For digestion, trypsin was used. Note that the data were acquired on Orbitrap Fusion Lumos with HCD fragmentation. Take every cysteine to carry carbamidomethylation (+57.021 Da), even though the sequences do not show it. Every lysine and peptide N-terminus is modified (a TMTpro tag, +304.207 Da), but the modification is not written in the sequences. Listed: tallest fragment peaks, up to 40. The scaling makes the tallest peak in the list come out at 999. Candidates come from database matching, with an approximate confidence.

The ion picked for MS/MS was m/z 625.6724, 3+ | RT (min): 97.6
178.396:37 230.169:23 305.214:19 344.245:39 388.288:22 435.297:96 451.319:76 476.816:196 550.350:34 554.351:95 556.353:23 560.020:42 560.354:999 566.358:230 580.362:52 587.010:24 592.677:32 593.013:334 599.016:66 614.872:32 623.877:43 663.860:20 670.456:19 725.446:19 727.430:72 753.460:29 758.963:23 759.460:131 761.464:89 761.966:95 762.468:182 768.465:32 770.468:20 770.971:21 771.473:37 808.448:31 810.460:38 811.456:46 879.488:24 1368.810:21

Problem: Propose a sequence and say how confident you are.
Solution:
* ILRLS[Phospho]T[Phospho]FEK (prob. 99%)

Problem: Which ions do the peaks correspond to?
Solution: 305.21 [intact tag]; 344.25 [b3^2]; 435.30 [b5-H3PO4^2]; 451.32 [y1]; 580.36 [y2]; 593.01 [precursor-H3PO4^3]; 663.86 [b8-H3PO4^2]; 670.46 [b3-NH3]; 727.43 [y3]; 810.46 [y4-H3PO4]